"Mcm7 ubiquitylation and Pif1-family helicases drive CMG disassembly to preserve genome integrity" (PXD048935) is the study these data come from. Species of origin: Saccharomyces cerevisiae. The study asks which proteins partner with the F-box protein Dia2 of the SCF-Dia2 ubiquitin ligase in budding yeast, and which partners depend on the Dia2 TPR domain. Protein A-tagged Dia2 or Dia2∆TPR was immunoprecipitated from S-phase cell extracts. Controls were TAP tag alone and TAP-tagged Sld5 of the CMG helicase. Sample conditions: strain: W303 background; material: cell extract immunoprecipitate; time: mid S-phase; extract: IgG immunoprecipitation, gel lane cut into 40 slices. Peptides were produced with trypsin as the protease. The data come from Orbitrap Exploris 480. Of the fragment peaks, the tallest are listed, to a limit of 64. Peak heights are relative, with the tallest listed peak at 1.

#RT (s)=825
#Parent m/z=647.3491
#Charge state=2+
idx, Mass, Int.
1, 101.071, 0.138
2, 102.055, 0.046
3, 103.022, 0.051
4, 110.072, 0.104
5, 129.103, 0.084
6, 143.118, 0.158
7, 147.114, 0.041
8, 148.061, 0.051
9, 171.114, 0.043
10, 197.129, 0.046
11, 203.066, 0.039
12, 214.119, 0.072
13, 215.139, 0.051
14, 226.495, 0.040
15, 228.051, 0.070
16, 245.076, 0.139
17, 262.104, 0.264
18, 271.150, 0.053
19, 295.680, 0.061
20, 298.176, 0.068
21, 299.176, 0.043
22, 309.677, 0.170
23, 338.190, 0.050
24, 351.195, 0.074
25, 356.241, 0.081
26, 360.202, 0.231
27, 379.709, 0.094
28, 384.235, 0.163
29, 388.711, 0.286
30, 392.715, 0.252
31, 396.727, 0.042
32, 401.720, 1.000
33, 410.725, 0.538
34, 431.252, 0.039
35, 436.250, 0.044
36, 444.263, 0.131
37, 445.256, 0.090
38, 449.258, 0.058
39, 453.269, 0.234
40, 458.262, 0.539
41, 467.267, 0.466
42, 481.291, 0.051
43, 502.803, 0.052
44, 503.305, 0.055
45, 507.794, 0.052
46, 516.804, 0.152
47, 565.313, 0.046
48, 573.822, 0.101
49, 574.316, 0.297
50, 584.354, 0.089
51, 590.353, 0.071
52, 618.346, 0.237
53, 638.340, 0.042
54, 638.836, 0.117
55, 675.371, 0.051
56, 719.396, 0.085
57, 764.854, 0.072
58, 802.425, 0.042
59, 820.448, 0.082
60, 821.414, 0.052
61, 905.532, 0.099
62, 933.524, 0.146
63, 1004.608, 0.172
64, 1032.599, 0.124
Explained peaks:
- 148.061: y1+
- 262.104: y2+
- 271.150: b2+
- 384.235: b3+
- 481.291: b4+
- 618.346: b5+
- 309.677: b5++
- 719.396: b6+
- 360.202: b6++
- 820.448: b7+
- 410.725: b7++
- 933.524: b8+
- 467.267: b8++
- 1032.599: b9+
- 516.804: b9++
- 573.822: b10++
- 245.076: y2-NH3+
- 351.195: b6-H2O++
- 802.425: b7-H2O+
- 401.720: b7-H2O++
- 458.262: b8-H2O++
- 507.794: b9-H2O++
- 565.313: b10-NH3++
- 356.241: a3+
- 590.353: a5+
- 905.532: a8+
- 1004.608: a9+
- 638.340: parent-H2O++
- 638.836: parent-NH3++
- 197.129: internal-TL-H2O
- 214.119: internal-VN
- 215.139: internal-TL
- 102.055: Imm-E
- 110.072: Imm-H
Call: RNLPHTTLVNE
Estimated confidence: high
Also possible: none found
Molecular formula: C55H92N18O18
Theoretical neutral mass: 1292.6837 Da
Cleavages seen: 9 of 10
From protein: Cell division control protein 53 (CDC53, Q12018)
Protein positions: 763-773
Taxon: Saccharomyces cerevisiae
Precursor neutral mass: 1292.684 Da
Peptide ends: one end was not made by the enzyme
Order taken from the database: R1-N2